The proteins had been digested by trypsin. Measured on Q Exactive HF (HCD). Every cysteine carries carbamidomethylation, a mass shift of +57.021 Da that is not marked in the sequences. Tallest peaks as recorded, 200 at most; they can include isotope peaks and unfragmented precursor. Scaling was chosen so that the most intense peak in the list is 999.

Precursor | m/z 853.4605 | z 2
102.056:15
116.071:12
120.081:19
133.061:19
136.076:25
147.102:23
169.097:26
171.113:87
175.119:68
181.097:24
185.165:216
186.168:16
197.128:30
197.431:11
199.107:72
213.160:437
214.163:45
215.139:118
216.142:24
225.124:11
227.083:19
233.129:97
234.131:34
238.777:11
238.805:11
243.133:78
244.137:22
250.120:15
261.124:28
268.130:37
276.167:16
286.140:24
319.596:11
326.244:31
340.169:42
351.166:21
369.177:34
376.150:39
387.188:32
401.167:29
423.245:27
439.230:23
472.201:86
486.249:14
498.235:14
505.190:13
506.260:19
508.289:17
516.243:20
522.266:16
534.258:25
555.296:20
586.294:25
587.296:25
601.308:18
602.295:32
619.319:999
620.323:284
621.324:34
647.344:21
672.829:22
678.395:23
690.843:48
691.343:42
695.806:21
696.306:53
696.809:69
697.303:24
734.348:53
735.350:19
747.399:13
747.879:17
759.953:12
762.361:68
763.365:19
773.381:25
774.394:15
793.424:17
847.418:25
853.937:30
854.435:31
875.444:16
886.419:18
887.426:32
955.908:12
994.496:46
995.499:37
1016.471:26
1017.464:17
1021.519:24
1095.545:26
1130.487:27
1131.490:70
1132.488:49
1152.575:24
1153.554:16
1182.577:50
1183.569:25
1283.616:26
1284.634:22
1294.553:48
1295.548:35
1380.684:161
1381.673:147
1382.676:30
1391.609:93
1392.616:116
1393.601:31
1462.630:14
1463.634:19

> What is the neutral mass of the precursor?
1704.906 Da = 2 × (m/z − 1.00728).

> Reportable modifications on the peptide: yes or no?
None to report.

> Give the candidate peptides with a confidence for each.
{"VLIPTSTFIDPPYSR": "near certain, 99%"}

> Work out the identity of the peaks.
[(120.081, "immonium F"), (136.076, "immonium Y"), (171.113, "int. PT-CO"), (175.119, "y1"), (181.097, "int. PT-H2O"), (185.165, "a2"), (186.168, "a2 isotope"), (199.107, "int. PT"), (213.160, "b2"), (214.163, "b2 isotope"), (233.129, "int. PY-CO"), (234.131, "int. PY-CO isotope"), (261.124, "int. PY"), (268.130, "int. PTS-H2O"), (286.140, "int. PTS"), (326.244, "b3"), (387.188, "int. PTST"), (522.266, "y4"), (534.258, "int. PTSTF"), (601.308, "y5-H2O"), (602.295, "y5-NH3"), (619.319, "y5"), (620.323, "y5 isotope"), (621.324, "y5 2nd isotope"), (647.344, "int. PTSTFI"), (690.843, "y12 2+"), (691.343, "y12 2+ isotope"), (734.348, "y6"), (735.350, "y6 isotope"), (994.496, "y8"), (995.499, "y8 isotope"), (1095.545, "y9"), (1182.577, "y10"), (1283.616, "y11"), (1380.684, "y12")]

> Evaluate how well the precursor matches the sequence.
The m/z should be 853.4616 in theory, so the error is -1.3 ppm.